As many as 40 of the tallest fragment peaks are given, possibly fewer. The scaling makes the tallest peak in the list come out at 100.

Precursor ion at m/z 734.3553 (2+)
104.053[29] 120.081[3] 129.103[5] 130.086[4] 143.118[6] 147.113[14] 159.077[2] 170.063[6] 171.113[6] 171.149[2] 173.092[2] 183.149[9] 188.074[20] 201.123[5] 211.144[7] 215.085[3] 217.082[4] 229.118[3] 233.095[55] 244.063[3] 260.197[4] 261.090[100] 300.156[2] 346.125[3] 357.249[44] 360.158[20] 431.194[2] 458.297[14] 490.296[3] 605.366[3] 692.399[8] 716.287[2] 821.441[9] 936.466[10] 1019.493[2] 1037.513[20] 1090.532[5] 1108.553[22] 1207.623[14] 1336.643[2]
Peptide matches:
  MEVATDESFTPIK 0.99
Modifications: none
Monoisotopic mass: 1466.6963 Da
Backbone bonds with an ion: 11 of 12
Measured neutral mass: 1466.696 Da
Stretches of unproven order: M1-E2
Marked peaks: 104.053 is M immonium, 120.081 is F immonium, 129.103 is y1-H2O, 130.086 is y1-NH3, 143.118 is internal-VA-CO, 147.113 is y1, 171.113 is internal-VA, 173.092 is internal-AT, 183.149 is internal-PI-CO, 201.123 is internal-EV-CO, 211.144 is internal-PI, 217.082 is internal-TD, 229.118 is internal-EV, 233.095 is a2, 260.197 is y2, 261.090 is b2, 300.156 is internal-EVA, 346.125 is internal-TDE, 357.249 is y3, 360.158 is b3, 431.194 is b4, 458.297 is y4, 605.366 is y5, 692.399 is y6, 821.441 is y7, 936.466 is y8, 1037.513 is y9, 1090.532 is y10-H2O, 1108.553 is y10, 1207.623 is y11

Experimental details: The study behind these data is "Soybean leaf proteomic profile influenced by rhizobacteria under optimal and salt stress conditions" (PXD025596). Biological source: Glycine max. Sample conditions: material: leaf; setting: growth chamber, vermiculite; time: 28 days after planting. The digest was prepared with trypsin. Instrument: Q Exactive HF.